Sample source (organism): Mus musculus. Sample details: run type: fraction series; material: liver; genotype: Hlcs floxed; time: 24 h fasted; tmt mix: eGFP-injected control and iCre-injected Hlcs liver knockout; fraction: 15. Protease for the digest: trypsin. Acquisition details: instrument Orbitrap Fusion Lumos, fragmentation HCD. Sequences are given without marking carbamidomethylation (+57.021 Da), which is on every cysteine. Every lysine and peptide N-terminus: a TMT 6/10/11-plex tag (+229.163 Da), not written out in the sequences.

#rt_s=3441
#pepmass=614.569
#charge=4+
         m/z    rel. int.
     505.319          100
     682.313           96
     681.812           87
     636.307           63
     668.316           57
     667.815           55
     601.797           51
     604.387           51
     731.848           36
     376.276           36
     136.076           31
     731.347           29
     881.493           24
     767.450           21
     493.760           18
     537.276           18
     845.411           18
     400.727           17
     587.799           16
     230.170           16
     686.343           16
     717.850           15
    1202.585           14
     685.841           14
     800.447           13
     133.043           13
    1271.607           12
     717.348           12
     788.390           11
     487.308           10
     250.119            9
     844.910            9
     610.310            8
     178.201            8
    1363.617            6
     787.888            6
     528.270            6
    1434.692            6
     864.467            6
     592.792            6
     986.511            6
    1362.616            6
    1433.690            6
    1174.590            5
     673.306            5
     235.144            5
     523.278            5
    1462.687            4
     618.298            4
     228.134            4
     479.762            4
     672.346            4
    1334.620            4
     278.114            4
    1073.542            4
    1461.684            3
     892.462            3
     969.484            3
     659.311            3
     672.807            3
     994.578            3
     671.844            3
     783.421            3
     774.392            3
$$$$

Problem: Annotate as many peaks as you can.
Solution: 133.043 -> imm C(cam) | 136.076 -> imm Y | 228.134 -> int. IN | 230.170 -> whole tag | 250.119 -> int. NY-CO | 278.114 -> int. NY | 376.276 -> y1+ | 400.727 -> b5++ | 487.308 -> y2-H2O+ | 493.760 -> b7++ | 505.319 -> y2+ | 528.270 -> b8-H2O++ | 537.276 -> b8++ | 592.792 -> b9-H2O++ | 601.797 -> b9++ | 604.387 -> y3+ | 610.310 -> precursor-NH3++++ | 672.807 -> b10-H2O++ | 681.812 -> b10++ | 682.313 -> b10++ M+1 | 731.347 -> b11++ | 731.848 -> b11++ M+1 | 767.450 -> y4+ | 783.421 -> b5-NH3+ | 787.888 -> b12++ | 788.390 -> b12++ M+1 | 800.447 -> b5+ | 844.910 -> b13++ | 845.411 -> b13++ M+1 | 864.467 -> y5-NH3+ | 881.493 -> y5+ | 969.484 -> b7-NH3+ | 986.511 -> b7+ | 994.578 -> y6+ | 1073.542 -> b8+ | 1174.590 -> a9+ | 1202.585 -> b9+ | 1334.620 -> a10+ | 1362.616 -> b10+ | 1363.617 -> b10+ M+1 | 1433.690 -> a11+ | 1434.692 -> a11+ M+1 | 1461.684 -> b11+ | 1462.687 -> b11+ M+1

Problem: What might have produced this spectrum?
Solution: LRGEDGESECVINYVEK [very strong, 99%]

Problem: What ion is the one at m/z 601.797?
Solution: mz=601.797; ion=b9++; description=the first 9 residues (LRGEDGESE), charge 2+

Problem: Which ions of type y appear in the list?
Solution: y1, y2, y3, y4, y5 and y6.

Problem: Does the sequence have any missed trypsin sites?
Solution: n = 1; after R2.